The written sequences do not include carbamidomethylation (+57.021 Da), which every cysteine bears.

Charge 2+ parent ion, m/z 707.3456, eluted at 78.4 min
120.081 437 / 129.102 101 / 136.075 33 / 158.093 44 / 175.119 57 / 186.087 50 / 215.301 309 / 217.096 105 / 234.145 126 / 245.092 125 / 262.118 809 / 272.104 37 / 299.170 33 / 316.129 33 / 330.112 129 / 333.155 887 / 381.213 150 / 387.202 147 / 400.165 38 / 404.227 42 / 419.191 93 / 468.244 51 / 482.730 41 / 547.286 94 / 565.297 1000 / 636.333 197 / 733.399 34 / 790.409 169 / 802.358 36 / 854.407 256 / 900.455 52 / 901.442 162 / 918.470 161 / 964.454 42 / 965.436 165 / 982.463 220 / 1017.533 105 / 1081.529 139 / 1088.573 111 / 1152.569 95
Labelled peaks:
mz,ion
234.145,y2+
381.213,y3+
468.244,y4+
565.297,y5+
636.333,y6+
854.407,y8+
982.463,y9+
1081.529,y10+
1152.569,y11+
262.118,b2+
333.155,b3+
129.102,y1-H2O+
547.286,y5-H2O+
790.409,y8-CH4SO+
419.191,y8-NH3++
918.470,y9-CH4SO+
964.454,y9-H2O+
965.436,y9-NH3+
482.730,y9-H2O++
1017.533,y10-CH4SO+
1088.573,y11-CH4SO+
245.092,b2-NH3+
316.129,b3-NH3+
158.093,int. NA-CO
186.087,int. NA
299.170,int. AVQ
120.081,imm F
Best hit: FNAVQM(+15.99)AAPSFSK (confidence 99%)
Modifications: oxidation on M6; Elemental formula: C63H96N16O19S; Bonds covered: 9 of 12; Source protein: C4-dicarboxylate-binding periplasmic protein (NAMH_1492, B9L694); Precursor neutral mass: 1412.677 Da

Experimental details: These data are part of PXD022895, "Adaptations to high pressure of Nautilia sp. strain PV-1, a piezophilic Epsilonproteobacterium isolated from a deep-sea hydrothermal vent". Biological source: Nautilia sp. PV-1. Sample conditions: strain: PV-1; material: cells; genome: NZ_CP026530. The digesting enzyme was trypsin. The spectra were recorded on Q Exactive HF.